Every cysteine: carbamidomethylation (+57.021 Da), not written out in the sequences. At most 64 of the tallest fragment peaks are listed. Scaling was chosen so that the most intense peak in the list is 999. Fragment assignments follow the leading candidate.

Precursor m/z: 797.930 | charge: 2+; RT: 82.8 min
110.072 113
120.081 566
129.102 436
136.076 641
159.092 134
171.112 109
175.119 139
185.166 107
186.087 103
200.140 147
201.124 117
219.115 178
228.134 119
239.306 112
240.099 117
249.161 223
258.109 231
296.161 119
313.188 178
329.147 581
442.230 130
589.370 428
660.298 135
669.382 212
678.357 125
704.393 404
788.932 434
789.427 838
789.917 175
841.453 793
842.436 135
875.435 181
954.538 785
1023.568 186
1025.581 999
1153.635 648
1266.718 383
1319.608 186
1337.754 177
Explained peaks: 175.12 = y1 | 589.37 = y5 | 704.39 = y6 | 841.45 = y7 | 954.54 = y8 | 1025.58 = y9 | 1153.64 = y10 | 1266.72 = y11 | 1337.75 = y12 | 669.38 = y12 2+ | 258.11 = b2 | 329.15 = b3 | 442.23 = b4 | 240.10 = b2-H2O | 788.93 = prec-H2O 2+ | 313.19 = int. ALQ | 110.07 = immonium H
Candidate: QEALQALHDLITSR
Confidence: almost certain, 99%
Modified residues: none
Monoisotopic mass: 1593.8475 Da
Intensity explained: 57%
Backbone bonds with an ion: 9 of 13
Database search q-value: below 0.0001
Measured neutral mass: 1593.845 Da

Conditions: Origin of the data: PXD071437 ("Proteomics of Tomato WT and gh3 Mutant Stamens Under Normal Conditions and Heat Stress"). Organism of origin: Solanum lycopersicum. Experimental condition: strain: Micro-Tom; material: stamens from 10 mm floral buds. The proteins had been digested by trypsin. Analysis was carried out on Q Exactive.